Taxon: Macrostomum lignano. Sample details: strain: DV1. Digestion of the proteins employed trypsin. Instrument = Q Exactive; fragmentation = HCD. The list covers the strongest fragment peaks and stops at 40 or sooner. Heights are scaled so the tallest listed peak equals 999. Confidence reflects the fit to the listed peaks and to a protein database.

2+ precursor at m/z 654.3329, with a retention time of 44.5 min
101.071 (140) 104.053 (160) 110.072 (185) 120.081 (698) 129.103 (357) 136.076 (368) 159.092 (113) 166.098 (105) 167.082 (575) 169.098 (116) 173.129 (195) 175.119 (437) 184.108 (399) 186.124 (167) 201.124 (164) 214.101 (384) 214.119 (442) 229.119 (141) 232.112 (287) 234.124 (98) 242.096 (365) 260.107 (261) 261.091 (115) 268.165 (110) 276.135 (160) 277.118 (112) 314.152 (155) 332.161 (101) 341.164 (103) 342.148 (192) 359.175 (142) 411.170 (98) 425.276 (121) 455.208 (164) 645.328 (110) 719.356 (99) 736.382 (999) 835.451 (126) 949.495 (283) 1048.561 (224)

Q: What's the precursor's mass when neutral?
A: The m/z less the proton mass (1.00728), all multiplied by 2, is 1306.651 Da.

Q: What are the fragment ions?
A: [(175.119, "y1"), (736.382, "y6"), (835.451, "y7"), (949.495, "y8"), (1048.561, "y9"), (260.107, "b2"), (359.175, "b3"), (719.356, "y6-NH3"), (242.096, "b2-H2O"), (341.164, "b3-H2O"), (342.148, "b3-NH3"), (455.208, "b4-H2O"), (101.071, "a1"), (232.112, "a2"), (645.328, "parent-H2O^2"), (186.124, "VN-CO internal"), (214.119, "VN internal"), (314.152, "PSF-H2O internal"), (332.161, "PSF internal"), (104.053, "M immonium"), (120.081, "F immonium")]

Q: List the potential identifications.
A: QMVNVPSFMVR (confidence 0.99)

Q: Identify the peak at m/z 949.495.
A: At m/z 949.495 the ion is y8, which denotes the last 8 residues (NVPSFMVR), charge 1+.

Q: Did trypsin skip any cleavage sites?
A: Zero.